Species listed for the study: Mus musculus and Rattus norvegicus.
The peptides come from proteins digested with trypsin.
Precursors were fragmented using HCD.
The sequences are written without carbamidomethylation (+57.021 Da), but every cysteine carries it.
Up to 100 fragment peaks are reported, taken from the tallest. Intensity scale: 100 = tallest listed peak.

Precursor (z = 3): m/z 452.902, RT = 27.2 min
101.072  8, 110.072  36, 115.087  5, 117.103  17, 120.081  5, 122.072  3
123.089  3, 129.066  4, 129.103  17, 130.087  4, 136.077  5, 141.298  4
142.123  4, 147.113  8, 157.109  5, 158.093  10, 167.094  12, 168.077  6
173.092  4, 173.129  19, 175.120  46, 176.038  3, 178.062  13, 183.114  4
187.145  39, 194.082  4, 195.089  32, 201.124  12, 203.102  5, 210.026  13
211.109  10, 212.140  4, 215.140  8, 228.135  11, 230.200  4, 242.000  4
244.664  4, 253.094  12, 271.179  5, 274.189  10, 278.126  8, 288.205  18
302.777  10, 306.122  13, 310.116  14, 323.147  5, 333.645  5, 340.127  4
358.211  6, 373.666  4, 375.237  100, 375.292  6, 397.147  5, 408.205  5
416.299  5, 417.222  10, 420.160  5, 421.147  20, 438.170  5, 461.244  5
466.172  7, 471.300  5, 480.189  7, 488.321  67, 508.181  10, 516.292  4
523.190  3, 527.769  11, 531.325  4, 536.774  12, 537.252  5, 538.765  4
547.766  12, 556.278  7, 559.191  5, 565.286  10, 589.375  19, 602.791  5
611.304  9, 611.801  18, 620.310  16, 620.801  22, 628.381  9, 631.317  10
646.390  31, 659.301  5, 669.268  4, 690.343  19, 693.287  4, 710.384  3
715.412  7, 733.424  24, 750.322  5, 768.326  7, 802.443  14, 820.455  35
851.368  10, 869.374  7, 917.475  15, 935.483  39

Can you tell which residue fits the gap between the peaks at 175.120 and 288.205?
Spacing 113.085 -> leucine or isoleucine (L/I), residue mass 113.084.

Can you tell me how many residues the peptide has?
13 amino acid residues.

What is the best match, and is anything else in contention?
VQGHN[Deamidated]SSGTLSIR - 0.99

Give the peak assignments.
101.07: immonium Q | 110.07: immonium H | 157.11: y1-H2O | 158.09: y1-NH3 | 167.09: GH-CO internal | 173.13: LS-CO internal | 175.12: y1 | 183.11: LS-H2O internal | 187.15: TL-CO internal | 195.09: GH internal | 201.12: LS internal | 211.11: b2-NH3 | 215.14: TL internal | 228.14: b2 | 244.66: y4++ | 253.09: HN[Deamidated] internal | 271.18: y2-NH3 | 288.21: y2 | 310.12: GHN[Deamidated] internal | 323.15: QGH internal | 340.13: HN[Deamidated]S internal | 358.21: y3-NH3 | 375.24: y3 | 397.15: GHN[Deamidated]S internal | 471.30: y4-NH3 | 488.32: y4 | 527.77: y10-H2O++ | 536.77: y10++ | 556.28: y11-H2O++ | 565.29: y11++ | 589.38: y5 | 620.31: y12-H2O++ | 620.80: y12-NH3++ | 628.38: y6-H2O | 646.39: y6 | 715.41: y7-H2O | 733.42: y7 | 750.32: b8-H2O | 768.33: b8 | 802.44: y8-H2O | 820.46: y8 | 851.37: b9-H2O | 869.37: b9 | 917.48: y9-H2O | 935.48: y9

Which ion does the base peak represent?
m/z 375.237 is labelled y3, which refers to the last 3 residues (SIR), charge 1+.

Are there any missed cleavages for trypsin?
Missed cleavages: none.